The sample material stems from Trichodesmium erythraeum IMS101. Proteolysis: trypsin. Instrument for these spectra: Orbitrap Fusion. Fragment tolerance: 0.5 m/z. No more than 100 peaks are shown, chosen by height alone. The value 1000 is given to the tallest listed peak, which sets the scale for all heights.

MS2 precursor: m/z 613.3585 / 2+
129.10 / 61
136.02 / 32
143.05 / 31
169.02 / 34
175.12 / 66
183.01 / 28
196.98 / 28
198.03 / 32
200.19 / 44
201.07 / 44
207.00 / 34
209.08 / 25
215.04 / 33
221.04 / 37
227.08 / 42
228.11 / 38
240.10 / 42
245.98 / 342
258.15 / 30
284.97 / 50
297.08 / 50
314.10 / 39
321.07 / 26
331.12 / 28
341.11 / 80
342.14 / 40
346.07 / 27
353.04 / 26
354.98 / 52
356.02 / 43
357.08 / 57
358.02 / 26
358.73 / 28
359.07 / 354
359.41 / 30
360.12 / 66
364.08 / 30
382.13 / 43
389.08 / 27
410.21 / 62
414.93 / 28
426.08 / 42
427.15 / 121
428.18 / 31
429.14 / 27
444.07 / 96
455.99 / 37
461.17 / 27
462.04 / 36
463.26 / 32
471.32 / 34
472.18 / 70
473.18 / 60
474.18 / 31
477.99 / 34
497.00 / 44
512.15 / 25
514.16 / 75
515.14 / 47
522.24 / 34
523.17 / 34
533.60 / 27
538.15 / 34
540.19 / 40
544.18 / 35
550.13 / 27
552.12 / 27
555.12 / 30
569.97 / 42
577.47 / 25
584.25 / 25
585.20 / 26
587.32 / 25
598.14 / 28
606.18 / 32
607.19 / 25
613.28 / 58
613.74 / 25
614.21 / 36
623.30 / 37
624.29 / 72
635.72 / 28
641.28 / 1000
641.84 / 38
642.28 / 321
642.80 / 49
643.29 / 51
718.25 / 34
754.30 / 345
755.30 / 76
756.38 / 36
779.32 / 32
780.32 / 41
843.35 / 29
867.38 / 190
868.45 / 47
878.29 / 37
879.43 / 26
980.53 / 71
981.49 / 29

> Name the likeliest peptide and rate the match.
MNLLIPAAGIGR, 0.99

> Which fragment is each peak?
* 175.12 = y1
* 215.04 = y2-NH3
* 245.98 = b2
* 331.12 = a3
* 341.11 = b3-H2O
* 359.07 = b3
* 444.07 = a4
* 472.18 = b4
* 544.18 = y6
* 585.20 = b5
* 624.29 = y7-NH3
* 641.28 = y7
* 754.30 = y8
* 755.30 = y8+i
* 867.38 = y9
* 868.45 = y9+i
* 980.53 = y10
* 981.49 = y10+i